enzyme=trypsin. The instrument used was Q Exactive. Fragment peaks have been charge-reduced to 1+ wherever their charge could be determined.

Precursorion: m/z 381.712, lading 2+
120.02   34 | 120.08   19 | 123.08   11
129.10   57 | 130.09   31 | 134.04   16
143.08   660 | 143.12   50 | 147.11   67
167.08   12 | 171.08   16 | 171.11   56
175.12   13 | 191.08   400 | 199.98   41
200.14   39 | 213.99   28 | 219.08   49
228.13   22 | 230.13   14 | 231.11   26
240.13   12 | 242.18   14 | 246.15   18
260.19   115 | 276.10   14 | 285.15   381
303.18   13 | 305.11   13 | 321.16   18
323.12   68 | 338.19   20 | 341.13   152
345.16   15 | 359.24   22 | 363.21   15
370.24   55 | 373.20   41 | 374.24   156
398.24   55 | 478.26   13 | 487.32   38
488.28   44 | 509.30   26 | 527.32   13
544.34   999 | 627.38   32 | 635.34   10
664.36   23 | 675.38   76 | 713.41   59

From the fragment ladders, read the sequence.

Neutral mass 761.409 Da (precursor m/z 381.712, 2+).

y-ion ladder, read starting at the C-terminus, from H2O plus a proton (19.018):
y1 147.11: +128.09 = K
y2 260.19: +113.08 = L/I
y3 374.24: +114.05 = N
y4 487.32: +113.08 = L/I
y5 544.34: +57.02 = G
y6 675.38: +131.04 = M
Spacing between the final y ion and MH+: 87.04 = S

For the b series, read from the N-terminus and start from a proton (1.007):
b2 219.08: +218.07 = a gap (could be A + M(+15.99), or M + S, in either order)
b3 276.10: +57.02 = G

The assignment is SMGINLK, and calculation gives its mass as 761.411 Da. These steps cannot tell L from I.

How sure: secure
Peak annotations: 147.11 y1 | 260.19 y2 | 374.24 y3 | 487.32 y4 | 544.34 y5 | 675.38 y6 | 338.19 y6²⁺ | 219.08 b2 | 276.10 b3 | 129.10 y1-H2O | 130.09 y1-NH3 | 242.18 y2-H2O | 527.32 y5-NH3 | 191.08 a2 | 373.20 precursor-NH3²⁺ | 143.12 internal GI-CO | 171.11 internal GI | 200.14 internal IN-CO | 228.13 internal IN | 285.15 internal GIN | 398.24 internal GINL